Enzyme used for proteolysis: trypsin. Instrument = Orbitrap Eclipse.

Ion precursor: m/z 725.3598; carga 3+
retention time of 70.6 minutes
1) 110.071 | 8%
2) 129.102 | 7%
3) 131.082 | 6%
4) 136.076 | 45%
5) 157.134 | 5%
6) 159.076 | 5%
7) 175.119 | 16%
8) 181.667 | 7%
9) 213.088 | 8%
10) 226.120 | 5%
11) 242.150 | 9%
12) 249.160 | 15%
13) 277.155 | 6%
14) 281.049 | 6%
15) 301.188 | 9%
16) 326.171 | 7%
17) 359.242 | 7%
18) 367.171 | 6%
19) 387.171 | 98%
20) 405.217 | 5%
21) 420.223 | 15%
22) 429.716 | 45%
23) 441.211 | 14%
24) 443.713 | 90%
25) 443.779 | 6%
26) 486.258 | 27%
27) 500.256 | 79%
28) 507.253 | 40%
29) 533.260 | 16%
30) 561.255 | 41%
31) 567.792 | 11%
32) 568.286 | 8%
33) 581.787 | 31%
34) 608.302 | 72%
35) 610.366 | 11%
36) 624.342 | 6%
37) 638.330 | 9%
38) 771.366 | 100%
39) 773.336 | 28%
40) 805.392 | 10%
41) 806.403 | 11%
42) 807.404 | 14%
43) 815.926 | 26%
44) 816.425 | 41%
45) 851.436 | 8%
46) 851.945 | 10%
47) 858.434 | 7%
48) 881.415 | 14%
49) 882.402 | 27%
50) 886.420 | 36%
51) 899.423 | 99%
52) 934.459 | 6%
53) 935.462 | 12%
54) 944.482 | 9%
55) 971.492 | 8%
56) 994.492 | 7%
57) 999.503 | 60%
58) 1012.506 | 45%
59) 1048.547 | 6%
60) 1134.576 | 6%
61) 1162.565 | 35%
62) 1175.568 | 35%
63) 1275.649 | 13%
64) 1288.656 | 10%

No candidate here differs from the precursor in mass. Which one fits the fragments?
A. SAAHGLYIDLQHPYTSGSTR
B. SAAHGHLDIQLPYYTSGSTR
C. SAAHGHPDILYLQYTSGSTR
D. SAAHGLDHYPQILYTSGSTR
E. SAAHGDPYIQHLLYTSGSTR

(C)

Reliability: secure, 99%
What each peak is: 110.071 -> imm H | 131.082 -> a2 | 136.076 -> imm Y | 159.076 -> b2 | 175.119 -> y1 | 213.088 -> PD internal | 242.150 -> LQ internal | 249.160 -> LY-CO internal | 277.155 -> LY internal | 326.171 -> PDI internal | 367.171 -> b4 | 387.171 -> b8++ | 405.217 -> YLQ internal | 420.223 -> y4 | 441.211 -> y8-H2O++ | 443.713 -> b9++ | 500.256 -> b10++ | 507.253 -> y5 | 533.260 -> a6 | 561.255 -> b6 | 581.787 -> b11++ | 608.302 -> y6 | 638.330 -> b12++ | 771.366 -> y7 | 773.336 -> b8 | 881.415 -> y8-H2O | 882.402 -> y8-NH3 | 886.420 -> b9 | 899.423 -> y8 | 994.492 -> y9-H2O | 999.503 -> b10 | 1012.506 -> y9 | 1134.576 -> a11 | 1162.565 -> b11 | 1175.568 -> y10 | 1275.649 -> b12 | 1288.656 -> y11